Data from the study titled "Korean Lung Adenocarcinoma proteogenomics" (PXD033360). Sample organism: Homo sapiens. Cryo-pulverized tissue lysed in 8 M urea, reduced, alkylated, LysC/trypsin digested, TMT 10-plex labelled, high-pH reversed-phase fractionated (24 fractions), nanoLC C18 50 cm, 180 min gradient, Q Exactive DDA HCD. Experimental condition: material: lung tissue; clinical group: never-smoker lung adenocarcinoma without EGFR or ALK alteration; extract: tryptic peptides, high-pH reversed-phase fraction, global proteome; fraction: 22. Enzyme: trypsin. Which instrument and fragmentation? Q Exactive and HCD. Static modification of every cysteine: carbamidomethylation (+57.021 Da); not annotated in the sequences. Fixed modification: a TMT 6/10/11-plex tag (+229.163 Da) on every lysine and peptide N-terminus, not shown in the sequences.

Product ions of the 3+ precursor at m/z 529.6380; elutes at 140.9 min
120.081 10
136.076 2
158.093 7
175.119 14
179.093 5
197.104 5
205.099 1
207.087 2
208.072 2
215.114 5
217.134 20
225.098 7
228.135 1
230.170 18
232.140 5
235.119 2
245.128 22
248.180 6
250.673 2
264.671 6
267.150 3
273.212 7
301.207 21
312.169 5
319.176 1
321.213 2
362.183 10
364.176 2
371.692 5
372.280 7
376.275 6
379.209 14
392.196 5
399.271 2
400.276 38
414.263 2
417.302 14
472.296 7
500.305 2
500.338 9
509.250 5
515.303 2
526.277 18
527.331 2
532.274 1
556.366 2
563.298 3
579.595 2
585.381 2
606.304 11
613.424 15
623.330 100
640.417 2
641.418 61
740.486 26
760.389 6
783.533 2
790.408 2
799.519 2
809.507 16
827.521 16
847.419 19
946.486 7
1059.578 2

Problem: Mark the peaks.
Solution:
mz,ion
120.08,immonium F
158.09,y1-NH3
175.12,y1
197.10,int(SH-CO)
205.10,int(FG)
207.09,int(SH-H2O)
215.11,y2-NH3
217.13,int(PF-CO)
225.10,int(SH)
228.14,int(VQ)
230.17,cleaved tag
232.14,y2
235.12,int(HP)
245.13,int(PF)
273.21,a1
301.21,b1
312.17,y5++
362.18,y3-NH3
372.28,a2
379.21,y3
392.20,int(PFF)
400.28,b2
500.34,a3
509.25,y4-NH3
526.28,y4
606.30,y5-NH3
613.42,a4
623.33,y5
641.42,b4
740.49,b5
760.39,y6
799.52,a6
809.51,b6-H2O
827.52,b6
847.42,y7
946.49,y8
1059.58,y9

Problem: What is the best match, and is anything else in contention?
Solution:
- AVQIVSHPFFGR	confident

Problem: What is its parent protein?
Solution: ER degradation-enhancing alpha-mannosidase-like protein 3 (EDEM3, Q9BZQ6), residues 649 to 660.

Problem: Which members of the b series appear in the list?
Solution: b1, b2, b4, b5 and b6.